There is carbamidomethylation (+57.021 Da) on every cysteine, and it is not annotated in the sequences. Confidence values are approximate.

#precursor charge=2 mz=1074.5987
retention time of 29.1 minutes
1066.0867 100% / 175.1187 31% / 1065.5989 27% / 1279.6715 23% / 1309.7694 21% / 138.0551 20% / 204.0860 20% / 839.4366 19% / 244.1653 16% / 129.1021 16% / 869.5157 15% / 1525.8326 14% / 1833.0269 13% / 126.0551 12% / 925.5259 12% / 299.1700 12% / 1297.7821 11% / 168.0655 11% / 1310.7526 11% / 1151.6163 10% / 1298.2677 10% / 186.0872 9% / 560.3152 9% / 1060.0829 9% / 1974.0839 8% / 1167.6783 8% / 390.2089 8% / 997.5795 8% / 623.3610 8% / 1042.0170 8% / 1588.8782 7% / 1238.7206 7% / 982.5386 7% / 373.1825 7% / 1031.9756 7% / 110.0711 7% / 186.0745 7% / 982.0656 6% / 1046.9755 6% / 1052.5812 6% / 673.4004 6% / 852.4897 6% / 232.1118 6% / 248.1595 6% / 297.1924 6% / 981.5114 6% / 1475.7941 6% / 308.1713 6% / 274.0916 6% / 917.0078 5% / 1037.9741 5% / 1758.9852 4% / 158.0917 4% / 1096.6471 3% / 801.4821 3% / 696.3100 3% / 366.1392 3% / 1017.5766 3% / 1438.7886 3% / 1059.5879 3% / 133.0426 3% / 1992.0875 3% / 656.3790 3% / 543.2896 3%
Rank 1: NALPARSEAAAVQPVIGISQR, firm, 99%
Backbone bonds with an ion: 15 of 20
From protein: Phosphoinositide-3-kinase-interacting protein 1 (PIK3IP1, Q96FE7)
Residues: 135-155
Peaks accounted for:
- 158.0917: a2+
- 175.1187: y1+
- 186.0872: b2+
- 299.1700: b3+
- 373.1825: y3-NH3+
- 390.2089: y3+
- 543.2896: y5-NH3+
- 560.3152: y5+
- 623.3610: b6+
- 656.3790: y6-NH3+
- 673.4004: y6+
- 839.4366: b8+
- 852.4897: y8-NH3+
- 869.5157: y8+
- 917.0078: y18-NH3++
- 981.5114: b10+
- 982.0656: y19++
- 997.5795: y9+
- 1017.5766: y20++
- 1065.5989: prec-H2O++
- 1066.0867: prec-NH3++
- 1096.6471: y10+
- 1151.6163: b12+
- 1167.6783: y11+
- 1238.7206: y12+
- 1279.6715: b13+
- 1309.7694: y13+
- 1438.7886: y14+
- 1475.7941: b15+
- 1525.8326: y15+
- 1588.8782: b16+
- 1758.9852: b18+
- 1974.0839: b20+

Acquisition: The sample material stems from Homo sapiens. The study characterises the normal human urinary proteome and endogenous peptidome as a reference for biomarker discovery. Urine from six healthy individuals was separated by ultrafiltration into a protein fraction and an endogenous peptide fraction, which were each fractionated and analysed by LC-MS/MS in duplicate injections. Precursors were fragmented using HCD.